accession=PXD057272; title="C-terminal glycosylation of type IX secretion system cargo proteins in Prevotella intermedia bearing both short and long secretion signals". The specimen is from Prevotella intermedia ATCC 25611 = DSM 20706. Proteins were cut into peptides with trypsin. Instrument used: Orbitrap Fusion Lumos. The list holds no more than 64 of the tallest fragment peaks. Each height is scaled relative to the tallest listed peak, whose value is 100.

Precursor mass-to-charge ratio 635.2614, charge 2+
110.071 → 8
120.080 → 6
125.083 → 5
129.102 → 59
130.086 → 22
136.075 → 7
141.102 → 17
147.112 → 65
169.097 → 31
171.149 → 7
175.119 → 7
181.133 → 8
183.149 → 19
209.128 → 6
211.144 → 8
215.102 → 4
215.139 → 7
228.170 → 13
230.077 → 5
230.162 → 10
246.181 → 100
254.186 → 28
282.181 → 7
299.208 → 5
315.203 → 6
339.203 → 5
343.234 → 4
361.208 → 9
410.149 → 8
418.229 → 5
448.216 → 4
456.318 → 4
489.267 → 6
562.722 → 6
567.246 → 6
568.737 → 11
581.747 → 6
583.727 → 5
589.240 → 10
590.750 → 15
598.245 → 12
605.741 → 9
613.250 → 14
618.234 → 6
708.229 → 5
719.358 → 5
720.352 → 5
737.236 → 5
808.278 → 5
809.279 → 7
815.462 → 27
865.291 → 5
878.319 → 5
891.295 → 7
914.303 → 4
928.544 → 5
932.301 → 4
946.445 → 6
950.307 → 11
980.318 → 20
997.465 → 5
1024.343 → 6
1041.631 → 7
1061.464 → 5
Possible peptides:
#1 APISEADATDVK with an iron(III) ion in place of three protons (+52.911 Da) (unlocalised) (90%)
What each peak is:
110.071 → 8 ?
120.080 → 6 ?
125.083 → 5 ?
129.102 → 59 y1-H2O
130.086 → 22 y1-NH3
136.075 → 7 ?
141.102 → 17 a2
147.112 → 65 y1
169.097 → 31 b2
171.149 → 7 ?
175.119 → 7 ?
181.133 → 8 ?
183.149 → 19 internal PI-CO
209.128 → 6 ?
211.144 → 8 internal PI
215.102 → 4 internal DV
215.139 → 7 ?
228.170 → 13 y2-H2O
230.077 → 5 ?
230.162 → 10 ?
246.181 → 100 y2
254.186 → 28 a3
282.181 → 7 b3
299.208 → 5 ?
315.203 → 6 ?
339.203 → 5 ?
343.234 → 4 ?
361.208 → 9 y3
410.149 → 8 ?
418.229 → 5 ?
448.216 → 4 ?
456.318 → 4 ?
489.267 → 6 ?
562.722 → 6 ?
567.246 → 6 ?
568.737 → 11 ?
581.747 → 6 ?
583.727 → 5 ?
589.240 → 10 ?
590.750 → 15 ?
598.245 → 12 ?
605.741 → 9 ?
613.250 → 14 ?
618.234 → 6 ?
708.229 → 5 ?
719.358 → 5 y7
720.352 → 5 ?
737.236 → 5 b7
808.278 → 5 ?
809.279 → 7 ?
815.462 → 27 ?
865.291 → 5 ?
878.319 → 5 ?
891.295 → 7 ?
914.303 → 4 ?
928.544 → 5 ?
932.301 → 4 ?
946.445 → 6 ?
950.307 → 11 ?
980.318 → 20 ?
997.465 → 5 ?
1024.343 → 6 b10
1041.631 → 7 ?
1061.464 → 5 ?